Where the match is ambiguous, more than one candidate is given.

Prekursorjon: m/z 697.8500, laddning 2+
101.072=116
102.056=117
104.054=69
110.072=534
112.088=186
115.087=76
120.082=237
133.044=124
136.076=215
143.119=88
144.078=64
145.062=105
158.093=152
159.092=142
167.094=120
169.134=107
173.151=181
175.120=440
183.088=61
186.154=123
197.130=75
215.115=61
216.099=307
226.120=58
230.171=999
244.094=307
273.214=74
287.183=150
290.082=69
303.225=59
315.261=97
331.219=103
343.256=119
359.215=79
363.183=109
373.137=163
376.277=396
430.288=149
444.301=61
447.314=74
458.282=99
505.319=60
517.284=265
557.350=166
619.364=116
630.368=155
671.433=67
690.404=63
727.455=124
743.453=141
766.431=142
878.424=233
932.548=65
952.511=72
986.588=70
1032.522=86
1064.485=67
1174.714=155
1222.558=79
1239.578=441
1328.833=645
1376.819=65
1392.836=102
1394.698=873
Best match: [TMT6plex]-TADLLC[Carbamidomethyl]EMGR (prob. 99%)
Mods: a TMT 6/10/11-plex tag on the N-terminus and carbamidomethylation on C6; Molecular formula: C54[13C]4H100N15[15N]O19S2; Monoisotopic mass: 1393.6897 Da; Precursor error: -3.0 ppm; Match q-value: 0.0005; Source protein: 3-hydroxyacyl-CoA dehydrogenase (H16_A1526, Q0KBG3); Protein positions: 546-555; Species: Cupriavidus necator; Observed mass: 1393.685 Da; Residues whose order the peaks leave open: A2-D3, C6-E7, M8-G9
Peak identities:
175.120: y1
363.183: y3
878.424: y7
1064.485: y9
331.219: b1
517.284: b3
630.368: b4
743.453: b5
1032.522: b7
158.093: y1-NH3
215.115: y2-NH3
303.225: a1
1394.698: parent
102.056: imm. E
104.054: imm. M
112.088: imm. R-NH3
133.044: imm. C(cam)
230.171: whole tag

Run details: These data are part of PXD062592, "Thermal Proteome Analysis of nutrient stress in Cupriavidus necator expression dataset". The material is from Cupriavidus necator H16. Sample details: strain: H16; material: cells. Proteins were cut into peptides with trypsin. Measurements were performed with Q Exactive as the instrument. Fragments with a clear isotope pattern were recalculated as singly charged ions.